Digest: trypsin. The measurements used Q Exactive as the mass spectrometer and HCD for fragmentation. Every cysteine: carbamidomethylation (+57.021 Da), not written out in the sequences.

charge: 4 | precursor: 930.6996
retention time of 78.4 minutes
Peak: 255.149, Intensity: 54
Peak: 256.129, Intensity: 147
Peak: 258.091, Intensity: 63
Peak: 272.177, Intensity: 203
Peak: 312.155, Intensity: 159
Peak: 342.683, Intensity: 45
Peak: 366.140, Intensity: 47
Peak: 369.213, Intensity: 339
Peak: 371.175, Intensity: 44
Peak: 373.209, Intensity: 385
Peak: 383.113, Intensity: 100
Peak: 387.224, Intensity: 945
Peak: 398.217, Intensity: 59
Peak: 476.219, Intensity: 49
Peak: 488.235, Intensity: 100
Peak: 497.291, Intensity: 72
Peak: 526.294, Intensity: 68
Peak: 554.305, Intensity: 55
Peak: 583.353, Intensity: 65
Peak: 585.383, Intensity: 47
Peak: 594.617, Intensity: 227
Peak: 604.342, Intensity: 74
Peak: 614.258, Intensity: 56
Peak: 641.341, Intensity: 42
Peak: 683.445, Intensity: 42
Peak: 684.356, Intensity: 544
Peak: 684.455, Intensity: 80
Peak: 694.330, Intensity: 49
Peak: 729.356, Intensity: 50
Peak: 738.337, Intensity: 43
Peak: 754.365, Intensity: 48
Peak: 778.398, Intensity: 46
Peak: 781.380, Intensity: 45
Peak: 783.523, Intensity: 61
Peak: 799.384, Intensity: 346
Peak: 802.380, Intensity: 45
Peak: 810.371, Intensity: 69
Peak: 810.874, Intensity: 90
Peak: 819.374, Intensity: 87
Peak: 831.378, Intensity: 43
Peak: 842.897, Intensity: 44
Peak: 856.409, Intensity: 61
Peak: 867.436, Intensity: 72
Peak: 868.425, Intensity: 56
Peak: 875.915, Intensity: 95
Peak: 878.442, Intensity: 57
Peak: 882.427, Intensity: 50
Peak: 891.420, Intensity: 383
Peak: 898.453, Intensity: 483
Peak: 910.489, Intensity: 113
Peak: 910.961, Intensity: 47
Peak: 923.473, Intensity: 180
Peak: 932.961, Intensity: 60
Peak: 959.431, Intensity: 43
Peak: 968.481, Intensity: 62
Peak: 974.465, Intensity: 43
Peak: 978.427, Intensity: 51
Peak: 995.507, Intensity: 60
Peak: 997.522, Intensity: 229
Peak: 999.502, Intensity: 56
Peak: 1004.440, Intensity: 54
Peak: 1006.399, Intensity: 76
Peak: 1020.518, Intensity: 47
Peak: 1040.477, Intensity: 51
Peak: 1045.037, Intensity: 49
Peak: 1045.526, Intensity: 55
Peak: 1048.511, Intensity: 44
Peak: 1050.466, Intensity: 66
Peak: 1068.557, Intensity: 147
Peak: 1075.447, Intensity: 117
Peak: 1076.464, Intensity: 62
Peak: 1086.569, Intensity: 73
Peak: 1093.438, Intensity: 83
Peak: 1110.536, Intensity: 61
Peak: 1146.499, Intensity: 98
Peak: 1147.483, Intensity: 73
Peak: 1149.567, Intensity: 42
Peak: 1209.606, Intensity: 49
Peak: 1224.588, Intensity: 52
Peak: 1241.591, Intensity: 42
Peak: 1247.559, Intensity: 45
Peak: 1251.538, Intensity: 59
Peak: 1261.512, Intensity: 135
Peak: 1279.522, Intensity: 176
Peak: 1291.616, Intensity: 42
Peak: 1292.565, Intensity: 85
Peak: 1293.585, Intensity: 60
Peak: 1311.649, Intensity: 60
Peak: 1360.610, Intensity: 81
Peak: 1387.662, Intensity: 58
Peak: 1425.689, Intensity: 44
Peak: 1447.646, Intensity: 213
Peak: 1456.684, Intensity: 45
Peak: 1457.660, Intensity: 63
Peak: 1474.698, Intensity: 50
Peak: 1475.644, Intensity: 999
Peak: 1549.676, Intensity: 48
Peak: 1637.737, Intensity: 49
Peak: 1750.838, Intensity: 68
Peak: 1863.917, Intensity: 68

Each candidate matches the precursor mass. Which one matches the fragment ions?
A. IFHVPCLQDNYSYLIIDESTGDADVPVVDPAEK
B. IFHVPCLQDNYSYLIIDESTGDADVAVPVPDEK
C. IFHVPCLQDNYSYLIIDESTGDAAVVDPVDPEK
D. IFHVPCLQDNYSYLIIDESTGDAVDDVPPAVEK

C; IFHVPCLQDNYSYLIIDESTGDAAVVDPVDPEK.

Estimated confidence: 99%
What each peak is: y3 = 373.209, y4 = 488.235, y6 = 684.356, y6^2 = 342.683, y7 = 799.384, y8 = 898.453, y9 = 997.522, y10 = 1068.557, y13 = 1311.649, b3 = 398.217, b4 = 497.291, b6 = 754.365, b8 = 995.507, b9 = 1110.536, b10 = 1224.588, b11 = 1387.662, b11^2 = 694.330, b12 = 1474.698, b13 = 1637.737, b13^2 = 819.374, b14 = 1750.838, b14^2 = 875.915, b15 = 1863.917, y7-H2O = 781.380, b12-H2O = 1456.684, b12-NH3 = 1457.660, b13-H2O^2 = 810.371, b13-NH3^2 = 810.874, int. VDP = 312.155, int. PCL = 371.175, int. PCLQD = 614.258